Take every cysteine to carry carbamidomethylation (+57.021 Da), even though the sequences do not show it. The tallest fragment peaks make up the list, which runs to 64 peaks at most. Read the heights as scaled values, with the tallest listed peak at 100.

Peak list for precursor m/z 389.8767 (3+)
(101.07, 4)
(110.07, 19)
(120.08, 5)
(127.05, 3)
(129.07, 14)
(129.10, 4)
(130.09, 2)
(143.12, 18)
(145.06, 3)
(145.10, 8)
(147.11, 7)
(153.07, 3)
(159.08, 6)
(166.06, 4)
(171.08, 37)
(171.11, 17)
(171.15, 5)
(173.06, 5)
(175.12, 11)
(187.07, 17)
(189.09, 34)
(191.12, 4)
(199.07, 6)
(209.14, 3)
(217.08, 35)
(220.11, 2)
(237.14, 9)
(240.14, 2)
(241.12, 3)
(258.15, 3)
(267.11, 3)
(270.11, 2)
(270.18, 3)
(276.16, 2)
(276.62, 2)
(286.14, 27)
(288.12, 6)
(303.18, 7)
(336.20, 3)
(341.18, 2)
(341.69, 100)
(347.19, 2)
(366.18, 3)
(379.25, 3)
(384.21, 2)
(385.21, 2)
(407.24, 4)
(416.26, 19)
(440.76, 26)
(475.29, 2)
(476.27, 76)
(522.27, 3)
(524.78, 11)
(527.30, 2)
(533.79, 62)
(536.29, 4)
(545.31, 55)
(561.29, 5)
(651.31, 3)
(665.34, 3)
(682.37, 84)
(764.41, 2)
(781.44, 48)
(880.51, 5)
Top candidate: TDAVVHEIQR (almost certain, 99%)
Modified residues: none
Calculated mass: 1166.6044 Da
Error: +3.3 ppm
Explained intensity: 84%
Observed mass: 1166.608 Da
Order taken from the database: none
Annotated peaks: 101.07 -> Q immonium, 110.07 -> H immonium, 143.12 -> int. AV-CO, 159.08 -> int. DA-CO, 171.11 -> int. AV, 175.12 -> y1, 187.07 -> int. DA, 189.09 -> a2, 199.07 -> b2-H2O, 209.14 -> int. VH-CO, 217.08 -> b2, 237.14 -> int. VH, 267.11 -> int. HE, 270.11 -> b3-H2O, 270.18 -> int. AVV, 286.14 -> int. DAV, 288.12 -> b3, 303.18 -> y2, 336.20 -> int. VVH, 341.69 -> y5 2+, 366.18 -> int. VHE, 385.21 -> int. DAVV, 407.24 -> int. AVVH, 416.26 -> y3, 440.76 -> y7 2+, 476.27 -> y8 2+, 524.78 -> y9-H2O 2+, 527.30 -> y4-H2O, 533.79 -> y9 2+, 545.31 -> y4, 665.34 -> y5-NH3, 682.37 -> y5, 764.41 -> y6-NH3, 781.44 -> y6, 880.51 -> y7

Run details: Sample species: Homo sapiens. Precursor fragmentation: HCD.